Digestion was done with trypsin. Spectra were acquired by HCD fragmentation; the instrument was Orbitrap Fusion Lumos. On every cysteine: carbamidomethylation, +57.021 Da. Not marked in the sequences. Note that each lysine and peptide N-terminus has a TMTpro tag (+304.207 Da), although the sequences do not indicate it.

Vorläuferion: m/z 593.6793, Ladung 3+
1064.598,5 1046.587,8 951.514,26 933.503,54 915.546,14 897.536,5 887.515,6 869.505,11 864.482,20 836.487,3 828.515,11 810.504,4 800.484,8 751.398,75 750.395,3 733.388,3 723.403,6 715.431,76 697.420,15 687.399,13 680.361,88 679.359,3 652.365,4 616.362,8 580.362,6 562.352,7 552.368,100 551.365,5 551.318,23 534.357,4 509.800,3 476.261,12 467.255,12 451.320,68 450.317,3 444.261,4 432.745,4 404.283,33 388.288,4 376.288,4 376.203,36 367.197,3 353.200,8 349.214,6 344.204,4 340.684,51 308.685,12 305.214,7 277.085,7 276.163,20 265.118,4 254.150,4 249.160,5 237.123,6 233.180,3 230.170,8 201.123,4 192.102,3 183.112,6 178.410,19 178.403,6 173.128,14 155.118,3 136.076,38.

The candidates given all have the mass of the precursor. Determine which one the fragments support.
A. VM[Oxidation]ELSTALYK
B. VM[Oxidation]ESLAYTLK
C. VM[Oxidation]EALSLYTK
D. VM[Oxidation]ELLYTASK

Choice C, VM[Oxidation]EALSLYTK. Matched b and y ions by option: 4 for A, 6 for B, 12 for C and 4 for D.

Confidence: near certain, 99%
Marked peaks: 136.076 immonium Y, 173.128 internal LS-CO, 183.112 internal LS-H2O, 201.123 internal LS, 237.123 internal YT-CO, 265.118 internal YT, 277.085 internal M[Oxidation]E, 305.214 intact tag, 349.214 y3-H2O 2+, 376.288 a1, 404.283 b1, 451.320 y1, 534.357 y2-H2O, 551.318 b2, 552.368 y2, 616.362 b3-CH4SO, 652.365 a3, 680.361 b3, 687.399 b4-CH4SO, 697.420 y3-H2O, 715.431 y3, 723.403 a4, 733.388 b4-H2O, 751.398 b4, 800.484 b5-CH4SO, 810.504 y4-H2O, 828.515 y4, 836.487 a5, 864.482 b5, 887.515 b6-CH4SO, 897.536 y5-H2O, 915.546 y5, 933.503 b6-H2O, 951.514 b6, 1046.587 b7-H2O, 1064.598 b7